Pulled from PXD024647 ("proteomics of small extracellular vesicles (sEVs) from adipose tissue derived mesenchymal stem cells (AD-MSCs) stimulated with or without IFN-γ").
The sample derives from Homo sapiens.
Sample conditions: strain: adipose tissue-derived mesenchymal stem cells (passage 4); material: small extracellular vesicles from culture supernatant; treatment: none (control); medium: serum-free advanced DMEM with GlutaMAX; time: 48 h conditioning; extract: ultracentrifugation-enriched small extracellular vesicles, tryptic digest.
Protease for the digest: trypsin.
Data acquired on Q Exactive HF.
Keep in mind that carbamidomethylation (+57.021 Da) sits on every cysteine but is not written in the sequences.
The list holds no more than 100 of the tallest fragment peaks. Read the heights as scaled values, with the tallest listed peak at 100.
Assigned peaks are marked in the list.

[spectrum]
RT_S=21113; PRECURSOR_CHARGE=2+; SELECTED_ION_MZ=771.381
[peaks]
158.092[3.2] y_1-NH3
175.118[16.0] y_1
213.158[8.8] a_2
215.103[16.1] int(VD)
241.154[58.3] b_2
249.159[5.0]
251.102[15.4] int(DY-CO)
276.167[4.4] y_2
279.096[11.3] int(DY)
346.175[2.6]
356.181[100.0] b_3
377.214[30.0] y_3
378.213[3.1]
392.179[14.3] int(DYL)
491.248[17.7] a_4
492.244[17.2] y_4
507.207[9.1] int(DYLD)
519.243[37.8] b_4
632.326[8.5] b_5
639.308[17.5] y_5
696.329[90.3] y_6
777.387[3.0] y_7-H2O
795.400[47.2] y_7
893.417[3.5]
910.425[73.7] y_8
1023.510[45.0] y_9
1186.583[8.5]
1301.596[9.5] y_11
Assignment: (fo)-LVDYLDVGFDTTR
Assignment confidence: 90%
Not ruled out: none
Molecular formula: C69H104N16O24 | Intensity explained: 97% | Backbone bonds with an ion: 11 of 12 | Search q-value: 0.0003 | Protein's organism: Homo sapiens | Measured neutral mass: 1540.747 Da